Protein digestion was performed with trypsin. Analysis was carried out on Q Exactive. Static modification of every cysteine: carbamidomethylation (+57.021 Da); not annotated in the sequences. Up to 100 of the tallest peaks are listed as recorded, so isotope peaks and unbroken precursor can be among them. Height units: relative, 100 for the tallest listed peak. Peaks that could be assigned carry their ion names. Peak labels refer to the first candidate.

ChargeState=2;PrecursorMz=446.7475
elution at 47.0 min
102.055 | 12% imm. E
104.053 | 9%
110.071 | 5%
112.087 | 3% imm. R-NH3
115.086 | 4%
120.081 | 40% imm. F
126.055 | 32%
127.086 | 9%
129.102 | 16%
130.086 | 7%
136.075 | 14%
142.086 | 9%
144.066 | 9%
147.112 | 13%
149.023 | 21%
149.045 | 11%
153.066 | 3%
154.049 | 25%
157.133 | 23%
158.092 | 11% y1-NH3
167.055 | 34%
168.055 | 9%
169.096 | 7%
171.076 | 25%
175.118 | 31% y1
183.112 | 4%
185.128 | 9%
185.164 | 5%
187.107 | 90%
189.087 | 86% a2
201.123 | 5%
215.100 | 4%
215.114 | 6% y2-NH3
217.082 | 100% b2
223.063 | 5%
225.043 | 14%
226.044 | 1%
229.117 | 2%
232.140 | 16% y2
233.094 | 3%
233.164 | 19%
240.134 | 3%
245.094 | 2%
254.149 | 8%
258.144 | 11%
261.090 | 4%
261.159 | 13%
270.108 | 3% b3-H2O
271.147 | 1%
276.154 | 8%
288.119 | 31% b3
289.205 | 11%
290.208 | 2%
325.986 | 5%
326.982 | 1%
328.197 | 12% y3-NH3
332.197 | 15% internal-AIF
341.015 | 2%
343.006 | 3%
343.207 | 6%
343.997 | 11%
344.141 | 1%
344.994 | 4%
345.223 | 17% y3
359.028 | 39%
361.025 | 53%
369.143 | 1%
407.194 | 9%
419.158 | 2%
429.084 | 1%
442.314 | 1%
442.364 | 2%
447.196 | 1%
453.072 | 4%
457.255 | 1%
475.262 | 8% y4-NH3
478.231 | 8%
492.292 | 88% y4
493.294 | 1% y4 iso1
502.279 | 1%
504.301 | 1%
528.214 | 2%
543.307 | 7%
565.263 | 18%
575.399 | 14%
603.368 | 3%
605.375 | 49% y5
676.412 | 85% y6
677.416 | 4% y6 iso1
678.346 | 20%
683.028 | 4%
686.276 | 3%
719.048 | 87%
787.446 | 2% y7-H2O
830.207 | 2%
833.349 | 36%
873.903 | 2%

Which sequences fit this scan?
SEAIFLGR
Match confidence: secure
Likely interfering peptide: DVLSAMEK [z=2] - y1 147.112, y2 276.154, y3 407.194, y4 478.231, y5 565.263, y6 678.346